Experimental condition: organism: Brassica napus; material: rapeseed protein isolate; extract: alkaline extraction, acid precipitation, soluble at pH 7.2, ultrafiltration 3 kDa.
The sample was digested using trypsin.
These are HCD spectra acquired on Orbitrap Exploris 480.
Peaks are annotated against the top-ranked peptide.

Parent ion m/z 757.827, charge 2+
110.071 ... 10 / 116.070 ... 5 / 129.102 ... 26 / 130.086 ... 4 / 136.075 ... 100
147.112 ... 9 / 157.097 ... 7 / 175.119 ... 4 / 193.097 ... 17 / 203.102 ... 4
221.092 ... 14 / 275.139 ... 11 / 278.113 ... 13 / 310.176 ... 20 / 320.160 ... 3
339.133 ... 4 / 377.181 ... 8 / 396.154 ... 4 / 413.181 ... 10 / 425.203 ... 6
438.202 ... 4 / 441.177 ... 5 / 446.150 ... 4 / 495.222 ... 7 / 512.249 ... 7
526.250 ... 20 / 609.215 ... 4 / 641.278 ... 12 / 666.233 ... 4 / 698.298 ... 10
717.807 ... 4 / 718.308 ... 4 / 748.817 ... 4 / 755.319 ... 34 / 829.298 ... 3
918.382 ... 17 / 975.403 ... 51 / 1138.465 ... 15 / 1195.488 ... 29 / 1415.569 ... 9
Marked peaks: y(1) (147.11), y(2) (310.18), y(3) (425.20), y(4) (526.25), y(5) (641.28), y(6) (698.30), y(7) (755.32), y(8) (918.38), y(9) (975.40), y(10) (1138.47), y(11) (1195.49), y(13) (1415.57), b(2) (157.10), b(3) (320.16), b(4) (377.18), y(1)-NH3 (130.09), a(2) (129.10), precursor-H2O++ (748.82), internal-GY-CO (193.10), internal-GY (221.09), internal-GYG (278.11), internal-GYGY (441.18), imm Y (136.08)
What it could be:
1. VGYGYGYGGN[+0.9840]TDYK | 0.99
Share of listed intensity explained: 82% | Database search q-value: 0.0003 | Observed mass: 1513.639 Da | Order not shown by the fragments: none